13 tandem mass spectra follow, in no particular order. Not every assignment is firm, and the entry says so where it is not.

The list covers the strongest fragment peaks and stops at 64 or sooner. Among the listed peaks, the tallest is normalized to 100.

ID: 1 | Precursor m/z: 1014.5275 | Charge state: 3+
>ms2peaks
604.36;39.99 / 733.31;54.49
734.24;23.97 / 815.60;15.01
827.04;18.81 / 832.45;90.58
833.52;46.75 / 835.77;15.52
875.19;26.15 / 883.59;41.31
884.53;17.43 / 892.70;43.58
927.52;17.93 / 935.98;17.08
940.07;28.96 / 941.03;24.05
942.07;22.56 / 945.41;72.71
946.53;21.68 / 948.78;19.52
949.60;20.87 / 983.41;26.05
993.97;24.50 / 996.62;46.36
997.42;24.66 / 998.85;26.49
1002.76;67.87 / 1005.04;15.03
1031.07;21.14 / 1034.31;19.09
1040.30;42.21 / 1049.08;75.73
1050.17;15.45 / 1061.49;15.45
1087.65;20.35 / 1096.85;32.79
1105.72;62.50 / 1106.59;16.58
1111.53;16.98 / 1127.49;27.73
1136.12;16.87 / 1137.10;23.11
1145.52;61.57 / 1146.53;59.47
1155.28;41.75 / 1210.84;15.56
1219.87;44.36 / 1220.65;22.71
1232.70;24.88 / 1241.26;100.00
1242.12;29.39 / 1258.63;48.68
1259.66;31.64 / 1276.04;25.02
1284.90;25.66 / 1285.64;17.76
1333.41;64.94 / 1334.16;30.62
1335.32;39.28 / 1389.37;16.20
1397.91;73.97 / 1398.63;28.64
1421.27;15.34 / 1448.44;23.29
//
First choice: ISTATSPITC(+57.02)VSHTDLVIEAIVENLETK (99%)
Precursor error: -1.0 ppm | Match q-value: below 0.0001
Peak assignments: 604.36 -> y5, 733.31 -> y6, 734.24 -> y6 isotope, 832.45 -> y7, 833.52 -> y7 isotope, 892.70 -> b17++, 940.07 -> b18-H2O++, 945.41 -> y8, 946.53 -> y8 isotope, 1049.08 -> b20++, 1105.72 -> b21++, 1136.12 -> y20++, 1145.52 -> y10, 1155.28 -> b22++, 1219.87 -> b23++, 1241.26 -> y22++, 1258.63 -> y11, 1259.66 -> y11 isotope, 1284.90 -> y23++, 1333.41 -> b25++, 1335.32 -> y24++, 1397.91 -> b26++, 1421.27 -> y26++, 1448.44 -> b27++

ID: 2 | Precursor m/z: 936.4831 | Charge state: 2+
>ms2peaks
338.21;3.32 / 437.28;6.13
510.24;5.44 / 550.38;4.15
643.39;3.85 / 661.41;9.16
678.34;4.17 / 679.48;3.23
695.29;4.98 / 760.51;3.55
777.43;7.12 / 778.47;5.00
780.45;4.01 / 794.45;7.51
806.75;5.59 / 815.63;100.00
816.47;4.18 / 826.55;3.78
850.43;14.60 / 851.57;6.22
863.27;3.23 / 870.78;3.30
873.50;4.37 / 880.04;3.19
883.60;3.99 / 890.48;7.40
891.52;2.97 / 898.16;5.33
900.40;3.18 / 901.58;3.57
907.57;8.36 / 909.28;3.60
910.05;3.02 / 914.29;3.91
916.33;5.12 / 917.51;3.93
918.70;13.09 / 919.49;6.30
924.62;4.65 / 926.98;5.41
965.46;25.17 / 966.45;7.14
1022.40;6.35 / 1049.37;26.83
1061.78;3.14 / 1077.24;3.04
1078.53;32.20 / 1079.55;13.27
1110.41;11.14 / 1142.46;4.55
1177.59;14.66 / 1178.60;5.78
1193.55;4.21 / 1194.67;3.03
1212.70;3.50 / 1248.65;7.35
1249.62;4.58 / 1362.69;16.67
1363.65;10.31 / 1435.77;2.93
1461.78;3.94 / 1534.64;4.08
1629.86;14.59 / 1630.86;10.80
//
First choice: NQPAVNAVIDGNEIVYR (99%)
Precursor error: -1.1 ppm | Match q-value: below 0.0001
Peak assignments: 338.21 -> y2, 437.28 -> y3, 510.24 -> b5, 550.38 -> y4, 661.41 -> y5-H2O, 678.34 -> b7-NH3, 695.29 -> b7, 777.43 -> b8-NH3, 794.45 -> b8, 815.63 -> y15++, 850.43 -> y7, 851.57 -> y7 isotope, 890.48 -> b9-NH3, 891.52 -> b9-NH3 isotope, 907.57 -> b9, 965.46 -> y8, 966.45 -> y8 isotope, 1022.40 -> b10, 1078.53 -> y9, 1079.55 -> b11, 1177.59 -> y10, 1178.60 -> y10 isotope, 1193.55 -> b12, 1194.67 -> b12 isotope, 1248.65 -> y11, 1249.62 -> y11 isotope, 1362.69 -> y12, 1363.65 -> y12 isotope, 1435.77 -> b14, 1461.78 -> y13, 1534.64 -> b15, 1629.86 -> y15, 1630.86 -> y15 isotope

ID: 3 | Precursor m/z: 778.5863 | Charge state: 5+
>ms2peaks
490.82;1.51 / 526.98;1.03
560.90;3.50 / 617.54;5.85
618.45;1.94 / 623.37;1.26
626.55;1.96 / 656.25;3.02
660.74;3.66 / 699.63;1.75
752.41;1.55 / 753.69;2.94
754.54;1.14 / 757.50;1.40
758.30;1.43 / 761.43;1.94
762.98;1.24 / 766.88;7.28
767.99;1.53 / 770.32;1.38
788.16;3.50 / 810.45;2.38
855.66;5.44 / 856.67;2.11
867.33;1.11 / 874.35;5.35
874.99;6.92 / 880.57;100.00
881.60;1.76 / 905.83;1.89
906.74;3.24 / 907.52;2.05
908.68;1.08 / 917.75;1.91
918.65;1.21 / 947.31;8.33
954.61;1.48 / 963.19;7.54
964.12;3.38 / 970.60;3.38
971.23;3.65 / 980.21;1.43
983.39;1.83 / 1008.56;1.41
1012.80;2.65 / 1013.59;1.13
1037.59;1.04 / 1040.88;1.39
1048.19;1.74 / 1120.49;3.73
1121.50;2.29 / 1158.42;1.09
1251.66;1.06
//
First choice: TYQDDFPLASLPLLGYAVNTPEEEDSIHKDHVFK (90%)
Precursor error: +1.5 ppm | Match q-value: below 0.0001
Peak assignments: 855.66 -> y14++, 880.57 -> y23+++, 947.31 -> y25+++, 970.60 -> y26+++, 1012.80 -> y17++

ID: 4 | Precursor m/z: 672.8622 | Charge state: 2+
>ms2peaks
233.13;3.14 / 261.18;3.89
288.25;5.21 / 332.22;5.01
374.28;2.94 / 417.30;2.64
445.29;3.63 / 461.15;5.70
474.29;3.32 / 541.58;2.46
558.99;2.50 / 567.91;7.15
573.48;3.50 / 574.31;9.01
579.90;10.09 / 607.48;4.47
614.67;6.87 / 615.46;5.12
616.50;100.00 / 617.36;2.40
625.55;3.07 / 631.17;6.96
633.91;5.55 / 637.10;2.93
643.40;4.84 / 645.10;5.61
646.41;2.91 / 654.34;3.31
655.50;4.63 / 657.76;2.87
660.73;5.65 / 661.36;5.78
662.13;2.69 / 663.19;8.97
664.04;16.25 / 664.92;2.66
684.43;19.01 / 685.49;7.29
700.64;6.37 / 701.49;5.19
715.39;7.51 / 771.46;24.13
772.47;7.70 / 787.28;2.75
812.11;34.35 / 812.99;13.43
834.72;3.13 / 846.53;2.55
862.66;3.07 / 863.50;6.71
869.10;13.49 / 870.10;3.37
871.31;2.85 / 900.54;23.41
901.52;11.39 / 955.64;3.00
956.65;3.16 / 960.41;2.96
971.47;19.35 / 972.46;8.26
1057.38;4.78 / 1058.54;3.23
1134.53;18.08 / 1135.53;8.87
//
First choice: IPYAESPIGELR (99%)
Precursor error: +1.0 ppm | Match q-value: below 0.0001
Peak assignments: 288.25 -> y2, 374.28 -> b3, 445.29 -> b4, 474.29 -> y4, 567.91 -> y10++, 574.31 -> b5, 616.50 -> y11++, 643.40 -> b6-H2O, 661.36 -> b6, 664.04 -> precursor-H2O++, 684.43 -> y6, 685.49 -> y6 isotope, 771.46 -> y7, 772.47 -> y7 isotope, 900.54 -> y8, 901.52 -> y8 isotope, 971.47 -> y9, 972.46 -> y9 isotope, 1134.53 -> y10, 1135.53 -> y10 isotope

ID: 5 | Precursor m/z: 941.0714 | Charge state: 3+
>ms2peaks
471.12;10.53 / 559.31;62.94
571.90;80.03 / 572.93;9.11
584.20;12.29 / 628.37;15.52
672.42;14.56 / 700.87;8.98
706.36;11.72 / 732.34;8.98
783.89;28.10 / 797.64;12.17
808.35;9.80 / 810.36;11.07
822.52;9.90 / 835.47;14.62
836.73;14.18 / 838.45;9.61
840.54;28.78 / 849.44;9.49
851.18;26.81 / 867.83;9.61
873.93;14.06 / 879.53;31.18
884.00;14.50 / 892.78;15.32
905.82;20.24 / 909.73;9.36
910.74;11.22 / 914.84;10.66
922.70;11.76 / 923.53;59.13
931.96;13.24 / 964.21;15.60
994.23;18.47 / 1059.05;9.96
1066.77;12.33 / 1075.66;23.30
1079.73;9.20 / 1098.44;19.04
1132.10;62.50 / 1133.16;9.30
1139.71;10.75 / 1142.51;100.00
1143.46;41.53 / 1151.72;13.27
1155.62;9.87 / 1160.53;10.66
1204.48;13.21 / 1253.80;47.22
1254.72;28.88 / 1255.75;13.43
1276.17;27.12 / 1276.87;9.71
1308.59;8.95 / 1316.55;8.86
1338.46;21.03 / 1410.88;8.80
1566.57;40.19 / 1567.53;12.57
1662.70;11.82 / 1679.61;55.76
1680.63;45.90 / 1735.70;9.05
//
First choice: LYDQWEENDDEELPEDELPEWK (90%)
Precursor error: -0.1 ppm | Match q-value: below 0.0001
Peak assignments: 559.31 -> y4, 571.90 -> y9++, 628.37 -> y10++, 672.42 -> y5, 706.36 -> b5, 783.89 -> b12++, 835.47 -> b6, 840.54 -> b13++, 994.23 -> y16++, 1075.66 -> b17++, 1132.10 -> b18++, 1142.51 -> y9, 1143.46 -> y9 isotope, 1151.72 -> y18++, 1308.59 -> b10, 1566.57 -> b12, 1567.53 -> b12 isotope, 1679.61 -> b13, 1680.63 -> b13 isotope

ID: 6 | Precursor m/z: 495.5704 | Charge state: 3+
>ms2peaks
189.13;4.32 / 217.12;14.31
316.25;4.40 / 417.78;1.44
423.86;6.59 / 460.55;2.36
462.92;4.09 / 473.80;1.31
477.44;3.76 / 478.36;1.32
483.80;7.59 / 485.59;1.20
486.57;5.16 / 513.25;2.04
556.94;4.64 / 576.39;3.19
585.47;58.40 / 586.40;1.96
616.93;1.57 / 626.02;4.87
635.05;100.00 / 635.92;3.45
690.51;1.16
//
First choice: SEVGSTPAHDAAASGK (90%)
Precursor error: -0.6 ppm | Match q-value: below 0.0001
Peak assignments: 189.13 -> a2, 217.12 -> b2, 316.25 -> b3, 423.86 -> y14+++, 462.92 -> y10++, 513.25 -> y11++, 556.94 -> y12++, 576.39 -> y13-H2O++, 585.47 -> y13++, 626.02 -> y14-H2O++, 635.05 -> y14++

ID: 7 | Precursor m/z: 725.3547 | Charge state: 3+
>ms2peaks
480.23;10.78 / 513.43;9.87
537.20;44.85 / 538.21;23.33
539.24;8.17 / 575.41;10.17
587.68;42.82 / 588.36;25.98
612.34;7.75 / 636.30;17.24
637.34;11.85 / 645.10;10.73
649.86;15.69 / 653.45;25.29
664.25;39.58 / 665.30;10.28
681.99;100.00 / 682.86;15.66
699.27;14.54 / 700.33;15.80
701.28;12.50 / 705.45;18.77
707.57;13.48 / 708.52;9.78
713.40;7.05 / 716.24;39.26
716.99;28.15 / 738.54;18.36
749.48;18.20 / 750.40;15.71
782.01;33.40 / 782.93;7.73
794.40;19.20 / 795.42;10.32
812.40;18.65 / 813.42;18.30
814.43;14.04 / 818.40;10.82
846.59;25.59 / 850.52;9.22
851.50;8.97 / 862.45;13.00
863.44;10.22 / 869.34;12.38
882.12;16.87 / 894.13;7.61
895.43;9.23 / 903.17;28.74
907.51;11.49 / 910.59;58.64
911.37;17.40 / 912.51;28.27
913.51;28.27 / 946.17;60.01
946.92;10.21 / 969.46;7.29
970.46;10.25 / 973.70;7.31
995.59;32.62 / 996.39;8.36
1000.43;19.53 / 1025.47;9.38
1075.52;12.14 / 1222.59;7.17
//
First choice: AIVAGAESLGMPSM(+15.99)VHGMFPR (55%); else AIVAGAESLGMPSMVHGM(+15.99)FPR (45%)
Peak assignments (best match): 587.68 -> y10++, 612.34 -> b7, 653.45 -> y11++, 664.25 -> y19+++, 681.99 -> y12++, 699.27 -> b8, 716.24 -> b15++, 738.54 -> y13++, 782.01 -> y14++, 794.40 -> b9-H2O, 795.42 -> b9-H2O isotope, 812.40 -> b9, 846.59 -> y15++, 869.34 -> b10 or b18-H2O++, 882.12 -> y16++, 910.59 -> y17++, 946.17 -> y18++, 995.59 -> y19++, 1000.43 -> b11 or b20++

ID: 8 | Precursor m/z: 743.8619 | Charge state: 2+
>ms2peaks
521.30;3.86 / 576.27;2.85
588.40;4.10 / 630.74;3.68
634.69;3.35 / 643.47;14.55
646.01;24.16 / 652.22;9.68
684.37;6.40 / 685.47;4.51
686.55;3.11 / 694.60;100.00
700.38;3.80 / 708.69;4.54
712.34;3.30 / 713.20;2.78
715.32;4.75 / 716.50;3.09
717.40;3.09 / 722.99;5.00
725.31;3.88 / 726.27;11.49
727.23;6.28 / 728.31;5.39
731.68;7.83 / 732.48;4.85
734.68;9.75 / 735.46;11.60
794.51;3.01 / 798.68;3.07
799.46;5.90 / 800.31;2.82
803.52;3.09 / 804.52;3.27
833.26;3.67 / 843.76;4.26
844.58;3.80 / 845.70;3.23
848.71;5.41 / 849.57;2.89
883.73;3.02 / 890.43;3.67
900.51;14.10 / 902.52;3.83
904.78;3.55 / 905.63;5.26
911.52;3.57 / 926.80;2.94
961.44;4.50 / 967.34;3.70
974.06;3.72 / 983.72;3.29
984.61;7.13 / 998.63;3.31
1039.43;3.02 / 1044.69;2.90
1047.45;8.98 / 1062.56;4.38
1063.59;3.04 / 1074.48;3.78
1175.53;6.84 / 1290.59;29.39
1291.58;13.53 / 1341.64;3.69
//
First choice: VPPMC(+57.02)VQVQWDK (99%)
Precursor error: -1.1 ppm | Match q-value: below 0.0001
Peak assignments: 576.27 -> y4, 646.01 -> y10++, 684.37 -> b6, 694.60 -> y11++, 734.68 -> precursor-H2O++, 794.51 -> b7-H2O, 803.52 -> y6, 902.52 -> y7, 911.52 -> b8, 1039.43 -> b9, 1062.56 -> y8, 1063.59 -> y8 isotope, 1175.53 -> y9-H2O, 1290.59 -> y10, 1291.58 -> y10 isotope

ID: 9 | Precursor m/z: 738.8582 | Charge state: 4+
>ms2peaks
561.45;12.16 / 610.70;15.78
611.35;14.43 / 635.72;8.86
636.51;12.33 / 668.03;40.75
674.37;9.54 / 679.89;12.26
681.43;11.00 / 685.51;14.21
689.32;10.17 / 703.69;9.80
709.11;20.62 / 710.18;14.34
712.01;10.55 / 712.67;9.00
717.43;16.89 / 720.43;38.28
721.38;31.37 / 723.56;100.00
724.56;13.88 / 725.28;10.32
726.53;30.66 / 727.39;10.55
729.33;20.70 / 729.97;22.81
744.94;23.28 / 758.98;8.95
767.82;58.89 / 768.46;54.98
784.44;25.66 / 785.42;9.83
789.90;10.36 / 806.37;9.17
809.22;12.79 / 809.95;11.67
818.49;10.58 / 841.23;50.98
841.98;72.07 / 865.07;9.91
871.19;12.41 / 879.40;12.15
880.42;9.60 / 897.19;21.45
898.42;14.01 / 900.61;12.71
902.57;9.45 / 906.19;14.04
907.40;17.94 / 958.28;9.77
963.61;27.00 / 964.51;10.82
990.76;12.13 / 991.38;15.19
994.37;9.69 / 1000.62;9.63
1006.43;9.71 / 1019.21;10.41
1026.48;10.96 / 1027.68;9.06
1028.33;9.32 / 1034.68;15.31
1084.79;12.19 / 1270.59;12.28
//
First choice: AEVEQQVLEDEFAENPLSSFHTLYR isolated at M+1 (90%)
Peak assignments: 668.03 -> y11++, 689.32 -> y5, 723.56 -> y18+++ or y12-H2O++, 744.94 -> b13++, 767.82 -> y13++, 784.44 -> b7, 785.42 -> b7 isotope, 818.49 -> y6-H2O, 841.23 -> y14++, 906.19 -> y15++ or b16-H2O++, 963.61 -> y16++, 1026.48 -> b9, 1028.33 -> y17++, 1084.79 -> y18++, 1270.59 -> b11

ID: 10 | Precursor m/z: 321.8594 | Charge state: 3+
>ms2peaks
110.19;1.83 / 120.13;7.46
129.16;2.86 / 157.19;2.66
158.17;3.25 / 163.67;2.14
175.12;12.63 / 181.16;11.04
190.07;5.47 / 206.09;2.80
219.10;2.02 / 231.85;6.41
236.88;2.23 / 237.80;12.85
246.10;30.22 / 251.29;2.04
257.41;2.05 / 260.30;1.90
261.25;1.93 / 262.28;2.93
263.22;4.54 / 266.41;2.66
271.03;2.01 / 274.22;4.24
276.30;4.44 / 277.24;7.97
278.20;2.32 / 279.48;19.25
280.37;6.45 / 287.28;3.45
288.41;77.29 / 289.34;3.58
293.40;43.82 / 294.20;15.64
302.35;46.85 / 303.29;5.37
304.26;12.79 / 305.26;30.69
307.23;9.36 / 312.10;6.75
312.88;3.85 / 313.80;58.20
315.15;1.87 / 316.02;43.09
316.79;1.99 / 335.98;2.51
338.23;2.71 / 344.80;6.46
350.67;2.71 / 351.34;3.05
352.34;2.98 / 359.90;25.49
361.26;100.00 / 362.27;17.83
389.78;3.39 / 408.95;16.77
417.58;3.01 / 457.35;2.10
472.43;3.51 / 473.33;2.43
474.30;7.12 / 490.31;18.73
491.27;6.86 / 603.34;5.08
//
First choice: FKLTLDAR (99%)
Precursor error: +1.5 ppm | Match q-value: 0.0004
Peak assignments: 175.12 -> y1, 181.16 -> y3++, 237.80 -> y4++, 246.10 -> y2, 288.41 -> y5++, 293.40 -> b5-H2O++, 302.35 -> b5++, 316.02 -> precursor-H2O+++, 359.90 -> b6++, 361.26 -> y3 or a3, 408.95 -> y7++, 474.30 -> y4, 490.31 -> b4, 491.27 -> b4 isotope, 603.34 -> b5

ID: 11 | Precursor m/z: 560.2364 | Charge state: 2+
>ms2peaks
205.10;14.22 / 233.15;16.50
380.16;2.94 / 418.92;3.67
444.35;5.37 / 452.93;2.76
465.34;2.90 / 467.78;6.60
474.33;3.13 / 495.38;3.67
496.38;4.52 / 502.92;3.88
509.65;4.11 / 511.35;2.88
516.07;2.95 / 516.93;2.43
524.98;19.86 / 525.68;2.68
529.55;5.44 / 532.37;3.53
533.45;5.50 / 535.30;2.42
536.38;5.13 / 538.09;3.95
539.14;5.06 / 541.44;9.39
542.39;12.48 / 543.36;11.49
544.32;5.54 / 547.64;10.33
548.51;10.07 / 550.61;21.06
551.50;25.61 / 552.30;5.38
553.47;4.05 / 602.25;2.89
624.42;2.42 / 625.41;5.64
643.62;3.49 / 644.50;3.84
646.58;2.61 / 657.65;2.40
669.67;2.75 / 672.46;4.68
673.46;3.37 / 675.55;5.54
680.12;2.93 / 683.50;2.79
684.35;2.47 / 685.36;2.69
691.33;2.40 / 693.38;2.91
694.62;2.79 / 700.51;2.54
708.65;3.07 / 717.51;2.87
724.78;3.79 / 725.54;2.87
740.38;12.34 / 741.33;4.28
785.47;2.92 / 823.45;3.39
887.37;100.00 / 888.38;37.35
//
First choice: TMFDESFDK (99%)
Precursor error: -0.7 ppm | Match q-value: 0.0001
Peak assignments: 205.10 -> a2, 233.15 -> b2, 380.16 -> b3, 495.38 -> b4, 496.38 -> y4, 551.50 -> precursor-H2O++, 624.42 -> b5, 625.41 -> y5, 693.38 -> b6-H2O, 740.38 -> y6, 741.33 -> y6 isotope, 887.37 -> y7, 888.38 -> y7 isotope

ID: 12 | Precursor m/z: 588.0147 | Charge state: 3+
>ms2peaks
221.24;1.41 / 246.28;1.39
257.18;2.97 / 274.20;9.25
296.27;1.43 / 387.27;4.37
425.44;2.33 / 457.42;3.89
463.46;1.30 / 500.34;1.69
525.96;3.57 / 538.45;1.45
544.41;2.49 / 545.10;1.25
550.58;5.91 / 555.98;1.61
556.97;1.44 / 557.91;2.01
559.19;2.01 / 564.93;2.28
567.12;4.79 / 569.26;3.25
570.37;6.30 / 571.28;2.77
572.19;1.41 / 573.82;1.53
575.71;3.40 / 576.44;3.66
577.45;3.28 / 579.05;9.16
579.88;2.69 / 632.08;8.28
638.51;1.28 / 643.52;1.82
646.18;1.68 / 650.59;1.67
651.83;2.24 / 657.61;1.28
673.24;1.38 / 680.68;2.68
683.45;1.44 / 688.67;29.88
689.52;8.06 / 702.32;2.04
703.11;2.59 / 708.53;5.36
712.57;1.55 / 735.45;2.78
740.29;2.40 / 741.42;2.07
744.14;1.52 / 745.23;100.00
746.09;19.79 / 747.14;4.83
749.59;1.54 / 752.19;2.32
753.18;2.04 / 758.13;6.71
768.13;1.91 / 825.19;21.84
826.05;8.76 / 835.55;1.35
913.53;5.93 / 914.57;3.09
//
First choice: IC(+57.02)ILVLHPESLQVLK (99%)
Precursor error: +0.0 ppm | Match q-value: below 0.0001
Peak assignments: 274.20 -> b2, 387.27 -> b3, 425.44 -> b7++, 457.42 -> y8++, 525.96 -> y9++, 632.08 -> y11++, 688.67 -> y12++, 745.23 -> y13++, 752.19 -> b13++, 825.19 -> y14++, 913.53 -> y8, 914.57 -> y8 isotope

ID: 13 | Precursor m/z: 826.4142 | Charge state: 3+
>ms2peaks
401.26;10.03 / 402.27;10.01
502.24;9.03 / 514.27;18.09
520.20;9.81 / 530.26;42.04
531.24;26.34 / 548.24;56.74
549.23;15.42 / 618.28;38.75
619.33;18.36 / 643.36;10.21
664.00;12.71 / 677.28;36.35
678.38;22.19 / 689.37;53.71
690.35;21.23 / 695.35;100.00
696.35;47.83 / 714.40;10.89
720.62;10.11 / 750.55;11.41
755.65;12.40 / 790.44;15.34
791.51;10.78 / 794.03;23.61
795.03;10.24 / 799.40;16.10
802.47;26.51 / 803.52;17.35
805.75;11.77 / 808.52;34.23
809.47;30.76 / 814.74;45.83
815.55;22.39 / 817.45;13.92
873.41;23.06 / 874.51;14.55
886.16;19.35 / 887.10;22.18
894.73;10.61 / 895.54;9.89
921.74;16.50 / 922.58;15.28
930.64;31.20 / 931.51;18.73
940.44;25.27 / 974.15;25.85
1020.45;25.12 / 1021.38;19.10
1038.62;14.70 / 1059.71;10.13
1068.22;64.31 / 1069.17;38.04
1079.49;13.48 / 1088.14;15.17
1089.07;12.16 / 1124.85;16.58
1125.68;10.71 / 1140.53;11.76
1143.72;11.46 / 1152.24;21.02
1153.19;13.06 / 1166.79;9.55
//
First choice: QTLPEADKEFNAIM(+15.99)ALASEVQR (99%)
Precursor error: -2.4 ppm | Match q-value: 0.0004
Peak assignments: 514.27 -> y4-NH3, 531.24 -> y4, 618.28 -> y5, 619.33 -> y5 isotope, 689.37 -> y6, 690.35 -> y6 isotope, 794.03 -> b14-H2O++, 802.47 -> y7, 803.52 -> y7 isotope, 873.41 -> y8, 874.51 -> y8 isotope, 930.64 -> b17++, 974.15 -> b18++, 1020.45 -> y9, 1021.38 -> y9 isotope, 1038.62 -> b19++, 1068.22 -> y19++, 1088.14 -> b20++, 1124.85 -> y20++, 1152.24 -> b21++

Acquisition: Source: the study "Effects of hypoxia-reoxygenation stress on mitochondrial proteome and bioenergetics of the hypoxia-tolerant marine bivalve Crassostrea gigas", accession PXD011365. Organism(s): Magallana gigas. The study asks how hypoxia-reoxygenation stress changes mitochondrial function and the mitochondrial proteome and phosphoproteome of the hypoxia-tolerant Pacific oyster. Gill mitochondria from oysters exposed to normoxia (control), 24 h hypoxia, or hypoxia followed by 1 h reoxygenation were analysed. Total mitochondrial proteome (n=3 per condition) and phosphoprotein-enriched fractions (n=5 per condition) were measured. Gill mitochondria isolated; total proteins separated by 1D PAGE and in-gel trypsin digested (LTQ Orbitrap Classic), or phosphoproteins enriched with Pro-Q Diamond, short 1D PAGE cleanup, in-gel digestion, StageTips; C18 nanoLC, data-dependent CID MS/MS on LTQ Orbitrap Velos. Digest: trypsin. Fragment m/z values are accurate only to about 0.5.